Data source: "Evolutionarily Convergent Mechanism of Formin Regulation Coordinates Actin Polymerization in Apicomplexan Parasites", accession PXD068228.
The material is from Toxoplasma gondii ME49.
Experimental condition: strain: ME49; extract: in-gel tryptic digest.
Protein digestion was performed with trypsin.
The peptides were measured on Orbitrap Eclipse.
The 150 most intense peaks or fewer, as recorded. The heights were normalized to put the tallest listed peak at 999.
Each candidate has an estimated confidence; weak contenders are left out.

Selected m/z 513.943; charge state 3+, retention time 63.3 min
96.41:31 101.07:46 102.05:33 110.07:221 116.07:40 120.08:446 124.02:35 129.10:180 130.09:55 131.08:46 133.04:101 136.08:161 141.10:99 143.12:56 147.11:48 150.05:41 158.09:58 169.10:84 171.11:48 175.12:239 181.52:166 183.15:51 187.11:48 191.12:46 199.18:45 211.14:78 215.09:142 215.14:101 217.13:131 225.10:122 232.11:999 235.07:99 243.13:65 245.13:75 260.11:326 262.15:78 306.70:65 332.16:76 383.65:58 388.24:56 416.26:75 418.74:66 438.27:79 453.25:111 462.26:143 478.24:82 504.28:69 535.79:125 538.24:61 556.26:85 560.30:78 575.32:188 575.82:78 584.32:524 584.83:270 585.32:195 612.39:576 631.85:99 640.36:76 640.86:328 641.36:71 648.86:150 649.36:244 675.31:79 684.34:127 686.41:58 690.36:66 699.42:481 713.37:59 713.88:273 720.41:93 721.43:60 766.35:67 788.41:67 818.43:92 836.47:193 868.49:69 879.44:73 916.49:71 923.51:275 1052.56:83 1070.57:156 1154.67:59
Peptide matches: {"C[+57.0215]VLPFSHSPVLQR": "99%"}
Mods: carbamidomethylation on C1
Formula: C69H110N20O18S
Calculated monoisotopic mass: 1538.8028 Da
Matched intensity: 64%
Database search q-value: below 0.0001
Source protein: MIZ/SP-RING zinc finger domain-containing protein (TGME49_244910, S8GPW1)
Neutral mass: 1538.807 Da
Stretches of unproven order: C1-V2, P9-V10, L11-Q12
Fragment annotation:
ion	m/z
imm. Q	101.07
imm. H	110.07
imm. F	120.08
a1	133.04
y1-NH3	158.09
y1	175.12
int(LP-CO)	183.15
int(LP)	211.14
int(PF-CO)	217.13
int(SH)	225.10
a2	232.11
int(PF)	245.13
b2	260.11
y5^2+	306.70
int(PFS)	332.16
y3	416.26
y7^2+	418.74
int(PVLQ)	438.27
y8-H2O^2+	453.25
y8^2+	462.26
y9^2+	535.79
y10-H2O^2+	575.32
y10-H2O^2+ isotope	575.82
y10^2+	584.32
y10^2+ isotope	584.83
y10^2+ 2nd isotope	585.32
y5	612.39
y11-H2O^2+	631.85
y11^2+	640.86
y11^2+ isotope	641.36
y6	699.42
y7	836.47
y8	923.51
y9-H2O	1052.56
y9	1070.57